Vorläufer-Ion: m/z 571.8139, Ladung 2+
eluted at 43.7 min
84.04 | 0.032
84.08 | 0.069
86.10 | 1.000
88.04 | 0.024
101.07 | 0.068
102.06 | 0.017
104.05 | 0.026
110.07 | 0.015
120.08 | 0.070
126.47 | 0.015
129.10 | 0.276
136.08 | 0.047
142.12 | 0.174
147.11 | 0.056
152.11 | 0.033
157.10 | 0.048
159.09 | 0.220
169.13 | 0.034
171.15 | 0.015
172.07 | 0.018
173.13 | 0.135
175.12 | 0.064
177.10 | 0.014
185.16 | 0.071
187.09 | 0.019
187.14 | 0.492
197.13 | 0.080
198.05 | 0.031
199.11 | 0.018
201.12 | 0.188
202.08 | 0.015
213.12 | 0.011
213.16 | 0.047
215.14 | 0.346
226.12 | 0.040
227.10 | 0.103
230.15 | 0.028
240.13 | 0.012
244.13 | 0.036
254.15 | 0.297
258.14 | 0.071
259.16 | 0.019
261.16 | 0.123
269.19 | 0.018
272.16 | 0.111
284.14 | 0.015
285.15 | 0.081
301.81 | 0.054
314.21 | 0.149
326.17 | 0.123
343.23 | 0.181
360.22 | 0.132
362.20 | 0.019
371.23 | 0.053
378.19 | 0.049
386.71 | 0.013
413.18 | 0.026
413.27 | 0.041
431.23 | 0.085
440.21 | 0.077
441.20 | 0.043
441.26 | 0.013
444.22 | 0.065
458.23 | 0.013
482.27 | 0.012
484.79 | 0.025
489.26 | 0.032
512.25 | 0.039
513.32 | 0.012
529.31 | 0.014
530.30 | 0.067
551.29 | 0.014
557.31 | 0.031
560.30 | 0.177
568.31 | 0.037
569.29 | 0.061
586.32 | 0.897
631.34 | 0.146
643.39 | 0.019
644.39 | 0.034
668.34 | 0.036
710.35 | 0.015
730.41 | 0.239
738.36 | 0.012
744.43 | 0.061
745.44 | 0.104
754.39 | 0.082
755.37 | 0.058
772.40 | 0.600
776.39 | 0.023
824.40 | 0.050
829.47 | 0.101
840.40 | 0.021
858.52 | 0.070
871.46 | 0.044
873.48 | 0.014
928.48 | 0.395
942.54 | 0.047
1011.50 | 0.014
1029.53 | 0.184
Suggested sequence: ITGVWPEVNK (prob. 0.99)
PTMs: none
Cleavages seen: 9 of 9
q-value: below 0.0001
Precursor neutral mass: 1141.613 Da
Stretches of unproven order: none
Peaks accounted for:
imm. E-H2O	84.04
imm. K-NH3	84.08
imm. L/I	86.10
imm. E	102.06
y1-H2O	129.10
y1	147.11
internal GV	157.10
imm. W	159.09
a2	187.14
b2-H2O	197.13
internal PE-CO	199.11
b2	215.14
internal PE	227.10
internal TGV-H2O	240.13
y2-NH3	244.13
b3-H2O	254.15
internal TGV	258.14
y2	261.16
b3	272.16
y5-NH3++	285.15
internal PEV	326.17
a4	343.23
y3	360.22
b4	371.23
y6-NH3++	378.19
y6++	386.71
internal WPE	413.18
internal PEVN	440.21
internal TGVW	444.22
y4	489.26
a5	529.31
b5	557.31
y5-H2O	568.31
y5-NH3	569.29
y5	586.32
y6-H2O	754.39
y6-NH3	755.37
y6	772.40
y7	871.46
y8	928.48
y9	1029.53
Probably co-isolated: SLLVVAPTSAGK (2+), giving b2 201.12, b3 314.21, y4 362.20, b4 413.27, y6 560.30, y7 631.34, y8 730.41, y9 829.47

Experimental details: Derived from Sordaria macrospora. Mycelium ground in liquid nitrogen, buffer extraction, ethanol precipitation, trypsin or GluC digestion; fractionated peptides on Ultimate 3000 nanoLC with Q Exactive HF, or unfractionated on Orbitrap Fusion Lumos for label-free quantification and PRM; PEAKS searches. The sample was digested using trypsin.